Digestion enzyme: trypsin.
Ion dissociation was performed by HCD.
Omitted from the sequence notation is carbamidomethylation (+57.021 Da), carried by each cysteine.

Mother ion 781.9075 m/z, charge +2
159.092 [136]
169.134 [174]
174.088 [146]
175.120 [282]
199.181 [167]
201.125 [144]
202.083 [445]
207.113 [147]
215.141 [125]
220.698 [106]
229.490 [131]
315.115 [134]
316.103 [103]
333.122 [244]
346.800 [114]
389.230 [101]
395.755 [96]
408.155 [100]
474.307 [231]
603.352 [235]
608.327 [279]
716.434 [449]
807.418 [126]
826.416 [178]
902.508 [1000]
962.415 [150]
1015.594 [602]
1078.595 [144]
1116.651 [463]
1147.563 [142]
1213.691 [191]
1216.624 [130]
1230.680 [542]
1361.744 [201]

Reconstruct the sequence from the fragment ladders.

The precursor is at m/z 781.9075, its charge is 2+, and its neutral mass is 1561.800 Da.

y series, read from the C-terminus, beginning at water plus a proton (19.018):
y1 175.120: +156.102 = R
y(n) 474.307: +299.187 = residues left unassigned
y(n) 603.352: +129.045 = E
y(n) 716.434: +113.082 = L/I
y(n) 902.508: +186.074 = W
y(n) 1015.594: +113.086 = L/I
y(n) 1116.651: +101.057 = T
y(n) 1230.680: +114.029 = N
Gap between the last y ion and the whole peptide (MH+): 332.13 = residues left unassigned

b series, read from the N-terminus, starting from a proton (1.007):
b2 202.083: +201.076 = a gap that fits N + S (order open)
b3 333.122: +131.039 = M

What the steps support is [201.076 Da]MNTLWLE[299.187 Da]R; they leave the rest open. Each L may be isoleucine.

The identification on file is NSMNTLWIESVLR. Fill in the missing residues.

201.076 = NS (calculated 201.075)
299.187 = SVL (calculated 299.185)
Its calculated mass is 1561.792 Da, and the precursor gives 1561.800.

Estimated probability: 0.99
Fragment matches: y7 902.508, y8 1015.594, y10 1230.680, y9 1116.651, y6 716.434, b2 202.083, y1 175.120, b3 333.122, y5 603.352, y4 474.307, y11 1361.744, a2 174.088, W immonium 159.092, b3-H2O 315.115, int. TL 215.141